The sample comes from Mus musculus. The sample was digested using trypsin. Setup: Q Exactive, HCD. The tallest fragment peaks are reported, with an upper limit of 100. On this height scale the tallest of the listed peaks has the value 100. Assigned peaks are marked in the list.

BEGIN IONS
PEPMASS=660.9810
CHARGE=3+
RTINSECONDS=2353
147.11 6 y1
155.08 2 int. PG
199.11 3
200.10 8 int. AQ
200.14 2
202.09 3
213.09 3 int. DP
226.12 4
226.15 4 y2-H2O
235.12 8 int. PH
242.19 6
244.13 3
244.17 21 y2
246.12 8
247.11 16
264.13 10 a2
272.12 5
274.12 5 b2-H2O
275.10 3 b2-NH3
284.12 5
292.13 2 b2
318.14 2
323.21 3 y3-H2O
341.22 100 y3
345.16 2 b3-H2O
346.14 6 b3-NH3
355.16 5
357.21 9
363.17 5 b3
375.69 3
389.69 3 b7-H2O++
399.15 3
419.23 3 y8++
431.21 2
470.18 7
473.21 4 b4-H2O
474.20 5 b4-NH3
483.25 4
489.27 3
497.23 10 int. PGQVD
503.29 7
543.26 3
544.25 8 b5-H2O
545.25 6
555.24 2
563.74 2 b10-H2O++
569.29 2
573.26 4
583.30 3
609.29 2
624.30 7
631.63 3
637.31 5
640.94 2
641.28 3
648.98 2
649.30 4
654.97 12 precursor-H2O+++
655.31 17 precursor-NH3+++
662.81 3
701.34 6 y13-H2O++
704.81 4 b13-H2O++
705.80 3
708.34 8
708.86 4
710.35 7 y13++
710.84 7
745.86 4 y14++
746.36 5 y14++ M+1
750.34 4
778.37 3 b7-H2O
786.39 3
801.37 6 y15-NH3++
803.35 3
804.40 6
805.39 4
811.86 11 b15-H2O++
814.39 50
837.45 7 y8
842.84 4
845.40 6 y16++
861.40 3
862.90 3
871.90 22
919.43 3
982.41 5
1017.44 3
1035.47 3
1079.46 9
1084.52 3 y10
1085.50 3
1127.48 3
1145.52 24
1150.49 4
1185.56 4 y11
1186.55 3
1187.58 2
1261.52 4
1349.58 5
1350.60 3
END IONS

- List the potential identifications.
  QYAQAPHTC[+57.0215]SPGQVDPPK
Confidence: 99%

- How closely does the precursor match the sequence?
  Calculated m/z: 660.9793; error: +2.6 ppm.